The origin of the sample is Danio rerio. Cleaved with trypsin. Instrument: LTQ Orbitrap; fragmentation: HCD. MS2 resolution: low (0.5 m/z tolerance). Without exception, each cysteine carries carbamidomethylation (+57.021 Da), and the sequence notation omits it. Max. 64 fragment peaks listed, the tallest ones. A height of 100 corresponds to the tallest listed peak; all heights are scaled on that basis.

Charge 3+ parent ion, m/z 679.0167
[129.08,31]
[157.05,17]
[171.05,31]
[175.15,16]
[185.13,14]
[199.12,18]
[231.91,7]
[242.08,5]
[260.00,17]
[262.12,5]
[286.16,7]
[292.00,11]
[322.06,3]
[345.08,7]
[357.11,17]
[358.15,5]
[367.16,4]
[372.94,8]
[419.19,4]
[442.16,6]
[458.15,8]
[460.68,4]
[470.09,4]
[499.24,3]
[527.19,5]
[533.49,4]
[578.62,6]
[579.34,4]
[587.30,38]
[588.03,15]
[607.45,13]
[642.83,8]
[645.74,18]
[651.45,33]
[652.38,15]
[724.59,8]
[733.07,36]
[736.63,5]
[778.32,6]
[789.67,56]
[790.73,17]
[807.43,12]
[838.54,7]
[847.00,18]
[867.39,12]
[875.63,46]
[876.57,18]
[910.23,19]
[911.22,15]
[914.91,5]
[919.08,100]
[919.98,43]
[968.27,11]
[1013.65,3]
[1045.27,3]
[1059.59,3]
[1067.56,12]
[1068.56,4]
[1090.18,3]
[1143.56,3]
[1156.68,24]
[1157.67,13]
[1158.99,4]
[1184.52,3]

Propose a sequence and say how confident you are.
TPSGDLYKPLRAEGNNFR (secure, 99%)

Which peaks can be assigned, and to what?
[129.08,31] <n/a>
[157.05,17] <y1-H2O>
[171.05,31] <a2>
[175.15,16] <y1>
[185.13,14] <n/a>
[199.12,18] <b2>
[231.91,7] <n/a>
[242.08,5] <n/a>
[260.00,17] <n/a>
[262.12,5] <n/a>
[286.16,7] <b3>
[292.00,11] <n/a>
[322.06,3] <y2>
[345.08,7] <n/a>
[357.11,17] <n/a>
[358.15,5] <n/a>
[367.16,4] <n/a>
[372.94,8] <n/a>
[419.19,4] <y3-NH3>
[442.16,6] <n/a>
[458.15,8] <b5>
[460.68,4] <n/a>
[470.09,4] <n/a>
[499.24,3] <n/a>
[527.19,5] <n/a>
[533.49,4] <n/a>
[578.62,6] <n/a>
[579.34,4] <n/a>
[587.30,38] <y10 2+>
[588.03,15] <n/a>
[607.45,13] <y5>
[642.83,8] <n/a>
[645.74,18] <y17 3+>
[651.45,33] <y11 2+>
[652.38,15] <n/a>
[724.59,8] <n/a>
[733.07,36] <y12 2+>
[736.63,5] <n/a>
[778.32,6] <n/a>
[789.67,56] <y13 2+>
[790.73,17] <n/a>
[807.43,12] <y7>
[838.54,7] <n/a>
[847.00,18] <y14 2+>
[867.39,12] <n/a>
[875.63,46] <y15 2+>
[876.57,18] <n/a>
[910.23,19] <y16-H2O 2+>
[911.22,15] <n/a>
[914.91,5] <n/a>
[919.08,100] <y16 2+>
[919.98,43] <n/a>
[968.27,11] <n/a>
[1013.65,3] <n/a>
[1045.27,3] <n/a>
[1059.59,3] <n/a>
[1067.56,12] <n/a>
[1068.56,4] <n/a>
[1090.18,3] <n/a>
[1143.56,3] <n/a>
[1156.68,24] <y10-NH3>
[1157.67,13] <y10-NH3 isotope>
[1158.99,4] <n/a>
[1184.52,3] <n/a>

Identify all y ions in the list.
y1, y2, y5, y7, y10, y11, y12, y13, y14, y15, y16 and y17.